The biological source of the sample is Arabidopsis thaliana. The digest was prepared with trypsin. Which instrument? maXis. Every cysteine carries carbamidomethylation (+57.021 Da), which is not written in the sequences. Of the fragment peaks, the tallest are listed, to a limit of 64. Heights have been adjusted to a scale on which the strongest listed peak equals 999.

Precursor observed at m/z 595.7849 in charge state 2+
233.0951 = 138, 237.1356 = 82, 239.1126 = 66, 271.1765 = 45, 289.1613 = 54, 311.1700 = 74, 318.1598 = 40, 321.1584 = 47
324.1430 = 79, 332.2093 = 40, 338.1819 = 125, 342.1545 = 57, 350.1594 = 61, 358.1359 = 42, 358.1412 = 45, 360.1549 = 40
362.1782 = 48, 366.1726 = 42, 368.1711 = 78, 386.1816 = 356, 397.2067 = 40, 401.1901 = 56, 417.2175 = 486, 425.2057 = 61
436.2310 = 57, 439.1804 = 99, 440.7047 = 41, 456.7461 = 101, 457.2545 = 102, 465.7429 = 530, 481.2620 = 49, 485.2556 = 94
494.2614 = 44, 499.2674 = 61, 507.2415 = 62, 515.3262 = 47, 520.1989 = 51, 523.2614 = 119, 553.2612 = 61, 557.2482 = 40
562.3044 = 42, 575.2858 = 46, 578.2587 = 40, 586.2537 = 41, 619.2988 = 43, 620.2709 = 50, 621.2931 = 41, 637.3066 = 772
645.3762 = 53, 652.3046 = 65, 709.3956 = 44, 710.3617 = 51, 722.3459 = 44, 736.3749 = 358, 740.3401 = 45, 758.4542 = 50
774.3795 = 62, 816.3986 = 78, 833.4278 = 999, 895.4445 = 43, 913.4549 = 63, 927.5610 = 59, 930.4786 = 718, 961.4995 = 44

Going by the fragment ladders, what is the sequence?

The precursor at m/z 595.7849, charge 2+, has a neutral mass of 1189.555 Da.

y ions, from the C-terminus, starting at water plus a proton (19.018):
y2 289.1613: +270.1435 = a gap (could be N + R, in either order)
y3 436.2310: +147.0697 = F
y4 523.2614: +87.0304 = S
y5 637.3066: +114.0452 = N
y6 736.3749: +99.0683 = V
y7 833.4278: +97.0529 = P
y8 930.4786: +97.0508 = P
Delta (MH+ - last y): 260.08 = a gap (could be E + M, in either order)

Sequence with mass gaps: [260.08]PPVNSF[270.1435].

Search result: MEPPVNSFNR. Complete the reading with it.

260.08: ME, 260.083 by calculation
270.1435: NR, 270.144 by calculation
The whole peptide comes to 1189.555 Da, against 1189.555 measured.

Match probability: 0.99
Fragment ions:
  233.10 a2
  289.16 y2
  311.17 internal PVN
  358.14 b3
  417.22 y7^2
  436.23 y3
  465.74 y8^2
  523.26 y4
  619.30 y5-H2O
  637.31 y5
  736.37 y6
  816.40 y7-NH3
  833.43 y7
  913.45 y8-NH3
  930.48 y8